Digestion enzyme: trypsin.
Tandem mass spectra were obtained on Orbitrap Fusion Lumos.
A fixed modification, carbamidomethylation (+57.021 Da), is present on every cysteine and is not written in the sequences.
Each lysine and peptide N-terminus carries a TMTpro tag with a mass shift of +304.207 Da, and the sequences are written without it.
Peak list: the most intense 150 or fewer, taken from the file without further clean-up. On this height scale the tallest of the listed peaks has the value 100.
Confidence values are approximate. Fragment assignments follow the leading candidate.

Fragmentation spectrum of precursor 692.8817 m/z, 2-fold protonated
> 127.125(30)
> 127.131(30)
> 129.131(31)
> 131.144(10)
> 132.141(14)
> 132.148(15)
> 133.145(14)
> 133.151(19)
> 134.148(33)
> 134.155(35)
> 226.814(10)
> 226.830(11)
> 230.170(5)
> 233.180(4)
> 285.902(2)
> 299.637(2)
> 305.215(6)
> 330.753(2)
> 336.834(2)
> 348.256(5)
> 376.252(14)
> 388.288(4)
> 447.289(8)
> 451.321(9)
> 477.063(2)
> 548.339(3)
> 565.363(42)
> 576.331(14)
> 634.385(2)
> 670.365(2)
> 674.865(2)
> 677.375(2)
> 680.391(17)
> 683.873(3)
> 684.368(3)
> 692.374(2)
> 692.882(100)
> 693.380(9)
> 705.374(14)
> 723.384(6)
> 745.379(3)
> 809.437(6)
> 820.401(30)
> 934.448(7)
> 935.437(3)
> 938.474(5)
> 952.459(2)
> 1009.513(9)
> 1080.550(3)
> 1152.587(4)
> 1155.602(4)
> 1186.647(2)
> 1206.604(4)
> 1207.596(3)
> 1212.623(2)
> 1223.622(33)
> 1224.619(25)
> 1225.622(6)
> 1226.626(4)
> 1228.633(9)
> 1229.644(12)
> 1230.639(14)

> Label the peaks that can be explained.
* 451.321 = y_1
* 565.363 = y_2
* 680.391 = y_3
* 809.437 = y_4
* 938.474 = y_5
* 1009.513 = y_6
* 376.252 = b_1
* 447.289 = b_2
* 576.331 = b_3
* 705.374 = b_4
* 820.401 = b_5
* 934.448 = b_6
* 348.256 = a_1
* 548.339 = a_3
* 677.375 = a_4
* 683.873 = precursor-H2O 2+
* 684.368 = precursor-NH3 2+
* 692.882 = precursor 2+
* 305.215 = whole tag
* 127.125 = reporter ion
* 127.131 = reporter ion
* 129.131 = reporter ion
* 131.144 = reporter ion
* 132.141 = reporter ion
* 132.148 = reporter ion
* 133.145 = reporter ion
* 133.151 = reporter ion
* 134.148 = reporter ion
* 134.155 = reporter ion
* 693.380 = precursor 2+ isotope

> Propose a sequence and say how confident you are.
AAEEN(+0.98)NK
Reliability: very strong, 99%
Other contenders: n/a

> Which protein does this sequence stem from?
Ribosome-binding ATPase YchF (ychF, Q6MJR2), residues 229 to 235.